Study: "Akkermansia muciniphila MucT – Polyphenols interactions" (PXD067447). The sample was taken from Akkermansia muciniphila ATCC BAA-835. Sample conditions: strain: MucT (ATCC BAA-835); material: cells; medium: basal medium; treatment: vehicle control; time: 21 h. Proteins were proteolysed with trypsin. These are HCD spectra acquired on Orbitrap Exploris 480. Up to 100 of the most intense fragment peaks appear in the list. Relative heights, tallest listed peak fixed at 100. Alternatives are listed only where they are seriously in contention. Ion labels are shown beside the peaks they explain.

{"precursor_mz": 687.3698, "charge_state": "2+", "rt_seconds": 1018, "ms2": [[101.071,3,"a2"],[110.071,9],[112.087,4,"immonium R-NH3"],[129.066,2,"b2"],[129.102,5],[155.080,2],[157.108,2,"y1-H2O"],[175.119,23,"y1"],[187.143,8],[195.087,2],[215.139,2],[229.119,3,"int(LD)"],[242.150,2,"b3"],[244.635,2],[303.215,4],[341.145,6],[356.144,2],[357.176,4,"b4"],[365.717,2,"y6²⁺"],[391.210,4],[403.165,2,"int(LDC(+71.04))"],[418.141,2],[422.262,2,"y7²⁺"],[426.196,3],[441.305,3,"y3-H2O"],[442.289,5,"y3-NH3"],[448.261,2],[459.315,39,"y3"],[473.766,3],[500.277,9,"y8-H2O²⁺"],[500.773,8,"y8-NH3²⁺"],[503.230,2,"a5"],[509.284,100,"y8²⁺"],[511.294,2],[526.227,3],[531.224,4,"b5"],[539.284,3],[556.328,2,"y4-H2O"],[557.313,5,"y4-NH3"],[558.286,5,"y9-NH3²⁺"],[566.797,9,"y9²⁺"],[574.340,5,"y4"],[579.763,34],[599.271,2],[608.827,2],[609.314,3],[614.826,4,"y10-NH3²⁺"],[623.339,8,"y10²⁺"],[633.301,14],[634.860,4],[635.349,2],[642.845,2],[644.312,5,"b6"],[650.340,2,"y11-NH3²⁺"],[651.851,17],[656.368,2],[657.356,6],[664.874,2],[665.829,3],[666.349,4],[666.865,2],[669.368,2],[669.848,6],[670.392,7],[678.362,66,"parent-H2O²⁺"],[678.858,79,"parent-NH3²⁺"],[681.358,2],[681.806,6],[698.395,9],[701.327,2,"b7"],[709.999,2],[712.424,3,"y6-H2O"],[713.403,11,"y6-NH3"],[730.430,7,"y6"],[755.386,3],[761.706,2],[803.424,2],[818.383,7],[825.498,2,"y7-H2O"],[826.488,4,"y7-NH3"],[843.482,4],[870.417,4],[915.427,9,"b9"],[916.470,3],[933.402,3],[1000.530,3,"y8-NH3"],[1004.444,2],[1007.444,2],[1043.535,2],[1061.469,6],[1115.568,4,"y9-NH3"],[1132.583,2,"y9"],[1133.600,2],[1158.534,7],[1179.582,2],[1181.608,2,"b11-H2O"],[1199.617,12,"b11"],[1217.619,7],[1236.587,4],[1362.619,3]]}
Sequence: GALDC(+71.04)LGVDKRR
Match probability: 90%
Close rivals: nothing close
Mods: propionamide on C5
Chemical formula: C56H100N20O18S
Mass error: +0.4 ppm
Explained intensity: 64%
Bond coverage: 9 of 11
Source protein: Small ribosomal subunit protein uS12 (rpsL, B2UMU4)
Location: 100-111
Precursor neutral mass: 1372.725 Da